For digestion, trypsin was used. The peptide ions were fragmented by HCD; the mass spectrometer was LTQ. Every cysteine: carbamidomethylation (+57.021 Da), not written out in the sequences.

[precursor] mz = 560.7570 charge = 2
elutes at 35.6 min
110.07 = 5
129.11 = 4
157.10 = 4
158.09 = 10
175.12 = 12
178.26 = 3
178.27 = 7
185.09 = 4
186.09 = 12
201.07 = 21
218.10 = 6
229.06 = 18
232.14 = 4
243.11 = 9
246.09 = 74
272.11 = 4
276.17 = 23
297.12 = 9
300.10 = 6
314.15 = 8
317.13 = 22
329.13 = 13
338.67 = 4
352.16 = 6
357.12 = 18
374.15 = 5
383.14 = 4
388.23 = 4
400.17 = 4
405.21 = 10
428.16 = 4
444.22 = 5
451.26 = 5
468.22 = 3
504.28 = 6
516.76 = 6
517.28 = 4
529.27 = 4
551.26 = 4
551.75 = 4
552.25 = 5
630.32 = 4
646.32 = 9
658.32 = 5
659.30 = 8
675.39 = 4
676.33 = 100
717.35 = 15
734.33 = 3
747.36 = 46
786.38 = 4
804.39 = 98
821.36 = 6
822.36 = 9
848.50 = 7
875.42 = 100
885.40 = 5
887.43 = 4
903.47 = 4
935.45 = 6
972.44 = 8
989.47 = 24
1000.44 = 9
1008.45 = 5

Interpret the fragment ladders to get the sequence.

Precursor at m/z 560.7570 and 2+, hence neutral mass 1119.499 Da.

The y series is read from the C-terminus and starts from water plus a proton (19.018):
y1 175.12: +156.10 = R
y2 276.17: +101.05 = T
y3 405.21: +129.04 = E
y4 504.28: +99.07 = V
y6 676.33: +172.05 = a gap that fits D + G (order open)
y7 747.36: +71.03 = A
y8 804.39: +57.03 = G
y9 875.42: +71.03 = A
y10 989.47: +114.05 = N
Whole peptide (MH+) minus the last y ion: 131.04 = M

From a start of one proton (1.007), the b ions read from the N-terminal end:
b2 246.09: +245.08 = a gap that fits M + N (order open)
b3 317.13: +71.04 = A
b4 374.15: +57.02 = G

The steps fix MNAGA(172.05 Da)VETR, where a mass stands for residues that they leave open.

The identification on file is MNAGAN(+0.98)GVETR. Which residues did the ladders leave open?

N(+0.98)G accounts for the 172.05 gap (calc. 172.048).
Peptide mass: 1119.498 Da (calculated).

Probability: 0.95
Interpreted peaks:
175.12	y1
276.17	y2
405.21	y3
504.28	y4
676.33	y6
338.67	y6++
747.36	y7
804.39	y8
875.42	y9
989.47	y10
246.09	b2
317.13	b3
374.15	b4
158.09	y1-NH3
658.32	y6-H2O
659.30	y6-NH3
786.38	y8-H2O
972.44	y10-NH3
229.06	b2-NH3
300.10	b3-NH3
357.12	b4-NH3
428.16	b5-NH3
218.10	a2
551.75	prec-H2O++
157.10	int. GV
186.09	int. NA
243.11	int. NAG
314.15	int. NAGA
552.25	prec-H2O++ M+1